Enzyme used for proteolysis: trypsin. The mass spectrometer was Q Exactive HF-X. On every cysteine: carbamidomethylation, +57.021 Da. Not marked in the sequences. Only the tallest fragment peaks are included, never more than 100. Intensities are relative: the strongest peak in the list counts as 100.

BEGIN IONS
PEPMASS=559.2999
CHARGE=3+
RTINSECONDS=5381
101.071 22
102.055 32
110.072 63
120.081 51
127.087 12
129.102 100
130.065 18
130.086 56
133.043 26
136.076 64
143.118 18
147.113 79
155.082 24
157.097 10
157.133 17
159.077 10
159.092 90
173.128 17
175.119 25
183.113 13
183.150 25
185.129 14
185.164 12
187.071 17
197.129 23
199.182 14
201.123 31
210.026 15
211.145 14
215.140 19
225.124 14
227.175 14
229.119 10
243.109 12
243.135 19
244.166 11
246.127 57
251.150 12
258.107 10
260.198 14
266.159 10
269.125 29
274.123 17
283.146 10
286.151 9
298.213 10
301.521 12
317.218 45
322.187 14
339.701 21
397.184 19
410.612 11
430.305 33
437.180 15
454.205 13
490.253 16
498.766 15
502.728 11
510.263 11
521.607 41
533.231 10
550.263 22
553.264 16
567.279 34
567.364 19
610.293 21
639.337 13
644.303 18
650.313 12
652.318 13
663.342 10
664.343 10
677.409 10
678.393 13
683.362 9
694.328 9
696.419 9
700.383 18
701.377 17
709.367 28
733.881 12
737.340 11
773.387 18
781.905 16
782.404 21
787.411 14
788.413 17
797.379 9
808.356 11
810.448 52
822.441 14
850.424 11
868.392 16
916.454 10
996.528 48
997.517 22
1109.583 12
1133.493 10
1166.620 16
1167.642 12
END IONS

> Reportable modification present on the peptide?
Modifications to report: none.

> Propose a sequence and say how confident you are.
1. LPGNQGLWDQHLGIK - high, 99%

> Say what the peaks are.
101.071,imm(Q)
110.072,imm(H)
129.102,y1-H2O
130.086,y1-NH3
147.113,y1
159.092,imm(W)
183.150,a2
211.145,b2
260.198,y2
269.125,int. PGN
317.218,y3
339.701,y6-NH3²⁺
397.184,int. PGNQ
430.305,y4
454.205,int. PGNQG
490.253,y8-NH3²⁺
498.766,y8²⁺
510.263,b5
521.607,y14³⁺
550.263,b6-NH3
567.279,b6
567.364,y5
639.337,y11-NH3²⁺
663.342,b7-NH3
678.393,y6-NH3
773.387,y14-NH3²⁺
781.905,y14²⁺
782.404,y14²⁺ 13C
810.448,y7
996.528,y8
1166.620,y10